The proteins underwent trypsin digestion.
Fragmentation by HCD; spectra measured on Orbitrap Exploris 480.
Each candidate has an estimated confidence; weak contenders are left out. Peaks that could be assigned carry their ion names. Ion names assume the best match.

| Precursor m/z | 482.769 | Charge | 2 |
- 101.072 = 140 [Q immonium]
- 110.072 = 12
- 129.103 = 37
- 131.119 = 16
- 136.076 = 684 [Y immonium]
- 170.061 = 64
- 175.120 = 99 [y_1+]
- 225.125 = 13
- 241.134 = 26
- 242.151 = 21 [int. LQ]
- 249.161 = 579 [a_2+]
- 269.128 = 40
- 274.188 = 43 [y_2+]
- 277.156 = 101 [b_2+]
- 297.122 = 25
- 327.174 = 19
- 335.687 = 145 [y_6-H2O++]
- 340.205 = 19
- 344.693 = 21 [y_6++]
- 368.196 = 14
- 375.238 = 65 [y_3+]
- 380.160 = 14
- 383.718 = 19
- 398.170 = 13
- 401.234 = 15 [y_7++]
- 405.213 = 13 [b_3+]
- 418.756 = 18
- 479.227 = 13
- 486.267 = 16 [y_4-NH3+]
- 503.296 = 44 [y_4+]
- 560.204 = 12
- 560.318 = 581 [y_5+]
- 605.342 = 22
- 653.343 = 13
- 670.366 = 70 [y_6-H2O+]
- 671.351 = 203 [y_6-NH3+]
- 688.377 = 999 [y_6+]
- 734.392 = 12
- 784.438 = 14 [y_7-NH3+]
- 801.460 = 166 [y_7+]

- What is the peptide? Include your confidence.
  YLQGQTVR, probability 0.99

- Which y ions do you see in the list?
  y1, y2, y3, y4, y5, y6 and y7.

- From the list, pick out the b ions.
  b2 and b3.

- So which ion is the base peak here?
  At m/z 688.377: y_6+, corresponding to the last 6 residues (QGQTVR), charge 1+.

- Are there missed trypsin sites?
  No.